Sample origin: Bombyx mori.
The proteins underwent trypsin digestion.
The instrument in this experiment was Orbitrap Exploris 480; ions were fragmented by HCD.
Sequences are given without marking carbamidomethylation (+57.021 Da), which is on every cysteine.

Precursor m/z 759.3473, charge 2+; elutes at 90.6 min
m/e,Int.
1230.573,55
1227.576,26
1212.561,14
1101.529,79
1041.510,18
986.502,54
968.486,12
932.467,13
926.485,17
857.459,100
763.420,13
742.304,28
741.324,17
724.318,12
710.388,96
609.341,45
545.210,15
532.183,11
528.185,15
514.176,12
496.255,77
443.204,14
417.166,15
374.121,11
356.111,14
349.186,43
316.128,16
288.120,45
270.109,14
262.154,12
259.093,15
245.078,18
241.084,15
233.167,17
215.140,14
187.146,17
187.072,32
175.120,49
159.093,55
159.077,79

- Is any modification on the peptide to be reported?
  Modifications to report: none.

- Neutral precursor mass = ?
  A neutral mass of 1516.680 Da follows from (m/z − 1.00728) × 2.

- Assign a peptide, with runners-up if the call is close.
  TGEEDEFTIFSSR - 99%

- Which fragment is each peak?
  857.459 = y7+, 710.388 = y6+, 1101.529 = y9+, 159.077 = b2+, 496.255 = y4+, 1230.573 = y10+, 986.502 = y8+, 175.120 = y1+, 288.120 = b3+, 609.341 = y5+, 349.186 = y3+, 187.072 = internal GE, 245.078 = internal ED, 187.146 = internal TI-CO, 417.166 = b4+, 259.093 = internal EE, 241.084 = internal EE-H2O, 356.111 = internal EED-H2O, 215.140 = internal TI, 270.109 = b3-H2O+, 1212.561 = y10-H2O+, 968.486 = y8-H2O+, 514.176 = b5-H2O+, 262.154 = y2+, 374.121 = internal EED

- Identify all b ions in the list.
  b2, b3 and b4.